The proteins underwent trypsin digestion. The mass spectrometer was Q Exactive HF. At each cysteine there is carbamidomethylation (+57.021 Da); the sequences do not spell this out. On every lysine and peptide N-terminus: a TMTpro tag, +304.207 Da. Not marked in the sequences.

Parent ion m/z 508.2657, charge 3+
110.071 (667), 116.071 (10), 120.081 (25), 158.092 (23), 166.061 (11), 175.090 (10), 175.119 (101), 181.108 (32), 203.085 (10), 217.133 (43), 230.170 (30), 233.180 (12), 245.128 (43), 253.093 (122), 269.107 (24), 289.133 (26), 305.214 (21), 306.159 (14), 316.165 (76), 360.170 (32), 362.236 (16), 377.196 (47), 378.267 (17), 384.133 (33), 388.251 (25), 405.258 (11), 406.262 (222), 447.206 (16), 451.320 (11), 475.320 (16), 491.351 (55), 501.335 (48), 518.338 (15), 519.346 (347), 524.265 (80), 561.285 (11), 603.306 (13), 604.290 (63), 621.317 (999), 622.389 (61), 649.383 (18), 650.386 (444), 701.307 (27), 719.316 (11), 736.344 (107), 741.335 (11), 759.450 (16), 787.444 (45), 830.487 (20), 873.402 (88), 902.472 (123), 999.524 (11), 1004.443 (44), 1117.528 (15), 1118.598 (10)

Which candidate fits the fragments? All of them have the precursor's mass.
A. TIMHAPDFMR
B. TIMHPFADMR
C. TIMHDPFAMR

C
Looking at matched b and y ions, we get 10 for A, 10 for B and 15 for C.

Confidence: firm, 99%
Explained peaks: [(110.071, "imm(H)"), (120.081, "imm(F)"), (158.092, "y1-NH3+"), (175.090, "AM-CO internal"), (175.119, "y1+"), (203.085, "AM internal"), (217.133, "PF-CO internal"), (245.128, "PF internal"), (253.093, "HD internal"), (269.107, "MH internal"), (289.133, "y2-NH3+"), (305.214, "intact tag"), (306.159, "y2+"), (316.165, "PFA internal"), (360.170, "y3-NH3+"), (377.196, "y3+"), (378.267, "a1+"), (384.133, "MHD internal"), (406.262, "b1+"), (447.206, "PFAM internal"), (491.351, "a2+"), (501.335, "b2-H2O+"), (519.346, "b2+"), (524.265, "y4+"), (604.290, "y5-NH3+"), (621.317, "y5+"), (622.389, "a3+"), (650.386, "b3+"), (719.316, "y6-NH3+"), (736.344, "y6+"), (759.450, "a4+"), (787.444, "b4+"), (873.402, "y7+"), (902.472, "b5+"), (999.524, "b6+"), (1004.443, "y8+"), (1117.528, "y9+")]